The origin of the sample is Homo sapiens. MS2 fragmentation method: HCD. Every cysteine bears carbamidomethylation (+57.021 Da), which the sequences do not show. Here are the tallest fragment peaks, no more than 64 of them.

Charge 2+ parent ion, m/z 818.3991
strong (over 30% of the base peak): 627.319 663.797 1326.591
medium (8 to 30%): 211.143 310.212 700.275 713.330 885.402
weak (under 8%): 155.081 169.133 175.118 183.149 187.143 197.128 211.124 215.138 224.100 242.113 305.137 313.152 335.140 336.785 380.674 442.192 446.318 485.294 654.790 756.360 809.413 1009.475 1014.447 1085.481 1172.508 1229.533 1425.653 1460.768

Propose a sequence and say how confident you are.
#1 LPVPGSAEEEPPSGGGR (99%)

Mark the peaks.
155.081: PG internal
169.133: PV-CO internal
175.118: y1+
183.149: a2+
197.128: PV internal
211.143: b2+
224.100: PGS-H2O internal
242.113: PGS internal
310.212: b3+
442.192: PGSAE internal
627.319: y7+
654.790: y14-H2O++
663.797: y14++
713.330: y15++
756.360: y8+
885.402: y9+
1009.475: b10+
1014.447: y10+
1085.481: y11+
1172.508: y12+
1229.533: y13+
1326.591: y14+
1425.653: y15+

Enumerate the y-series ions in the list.
y1, y7, y8, y9, y10, y11, y12, y13, y14 and y15.

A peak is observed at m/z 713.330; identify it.
m/z 713.330 is due to y15++, that is, the last 15 residues (VPGSAEEEPPSGGGR), charge 2+.